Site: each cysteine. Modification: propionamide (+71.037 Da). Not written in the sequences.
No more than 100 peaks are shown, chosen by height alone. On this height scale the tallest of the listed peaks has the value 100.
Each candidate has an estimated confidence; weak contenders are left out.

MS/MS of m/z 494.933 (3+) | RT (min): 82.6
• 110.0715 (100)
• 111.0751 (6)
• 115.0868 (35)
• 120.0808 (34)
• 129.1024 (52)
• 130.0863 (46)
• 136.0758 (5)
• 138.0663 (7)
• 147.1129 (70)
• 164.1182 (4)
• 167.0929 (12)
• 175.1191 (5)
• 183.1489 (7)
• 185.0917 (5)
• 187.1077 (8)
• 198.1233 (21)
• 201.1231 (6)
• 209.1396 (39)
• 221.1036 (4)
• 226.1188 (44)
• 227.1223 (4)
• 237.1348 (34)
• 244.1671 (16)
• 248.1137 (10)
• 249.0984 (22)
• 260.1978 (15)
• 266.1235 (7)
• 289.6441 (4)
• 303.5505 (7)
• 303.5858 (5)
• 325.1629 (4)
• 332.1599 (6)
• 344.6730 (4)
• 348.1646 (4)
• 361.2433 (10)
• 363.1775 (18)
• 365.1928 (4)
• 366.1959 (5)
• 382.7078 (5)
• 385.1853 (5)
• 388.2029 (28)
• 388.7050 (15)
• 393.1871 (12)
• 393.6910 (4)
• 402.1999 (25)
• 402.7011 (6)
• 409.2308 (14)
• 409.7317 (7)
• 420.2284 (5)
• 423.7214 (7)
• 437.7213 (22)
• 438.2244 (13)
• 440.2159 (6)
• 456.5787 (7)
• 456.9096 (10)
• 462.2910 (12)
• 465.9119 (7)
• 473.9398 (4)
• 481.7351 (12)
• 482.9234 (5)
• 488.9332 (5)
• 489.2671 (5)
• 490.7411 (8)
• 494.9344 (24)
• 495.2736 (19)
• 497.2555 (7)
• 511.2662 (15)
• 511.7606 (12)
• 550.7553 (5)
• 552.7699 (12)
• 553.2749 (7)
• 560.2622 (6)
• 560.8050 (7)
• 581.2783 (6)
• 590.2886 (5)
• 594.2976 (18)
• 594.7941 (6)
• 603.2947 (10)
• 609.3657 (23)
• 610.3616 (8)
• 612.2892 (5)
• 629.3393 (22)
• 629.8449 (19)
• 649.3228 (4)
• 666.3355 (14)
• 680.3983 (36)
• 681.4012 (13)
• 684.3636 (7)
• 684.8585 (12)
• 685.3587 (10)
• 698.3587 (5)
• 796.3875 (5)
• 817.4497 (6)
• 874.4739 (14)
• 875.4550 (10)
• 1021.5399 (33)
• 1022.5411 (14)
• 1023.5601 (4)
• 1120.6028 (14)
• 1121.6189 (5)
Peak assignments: y1 +K = 147.1129, y2 +L = 260.1978, y3 +T = 361.2433, y4 +T = 462.2910, y5 +F = 609.3657, y6 +A = 680.3983, y7 +H = 817.4497, y7 2+ = 409.2308, y8 +G = 874.4739, y9 +F = 1021.5399, y9 2+ = 511.2662, y10 +V = 1120.6028, y10 2+ = 560.8050, y11 2+ +H = 629.3393, b2 +PQ = 226.1188, b3 +H = 363.1775, b6 +VFG = 666.3355, b7 2+ +H = 402.1999, b8 2+ +A = 437.7213, b11 2+ +FTT = 612.2892, y1-H2O = 129.1024, y1-NH3 = 130.0863, y12-H2O 2+ = 684.3636, y12-NH3 2+ = 684.8585, b6-NH3 2+ = 325.1629, b7-H2O 2+ = 393.1871, b10-H2O 2+ = 552.7699, b11-H2O 2+ = 603.2947, a2 = 198.1233, parent-H2O 3+ = 488.9332, parent 3+ = 494.9344, HV-CO internal = 209.1396, HV internal = 237.1348, QH internal = 266.1235, QHV internal = 365.1928, imm(H) = 110.0715, imm(F) = 120.0808, imm(H) M+1 = 111.0751, b2 M+1 = 227.1223, b7-H2O 2+ M+1 = 393.6910, b7 2+ M+1 = 402.7011, y7 2+ M+1 = 409.7317, b8 2+ M+1 = 438.2244, parent-H2O 3+ M+1 = 489.2671, parent 3+ M+1 = 495.2736, b10-H2O 2+ M+1 = 553.2749, y11 2+ M+1 = 629.8449, y6 M+1 = 681.4012, y12-NH3 2+ M+1 = 685.3587, y9 M+1 = 1022.5411
Peptide candidates:
#1 PQHVFGHAFTTLK: almost certain, 99%
Molecular formula: C70H103N19O17
Intensity explained: 70%
Backbone bonds with an ion: 11 of 12
Protein match: D-aspartate oxidase (DDO, P31228)
Protein positions: 128-140
Taxon: Bos taurus
Termini: one end was not made by the enzyme

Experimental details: The sample originates from Bos taurus. Experimental condition: strain: German Holstein; material: kidney cortex and medulla; medium: total mixed ration, 15% crude protein. Protease used: trypsin. Mass spectrometer used: Q Exactive HF.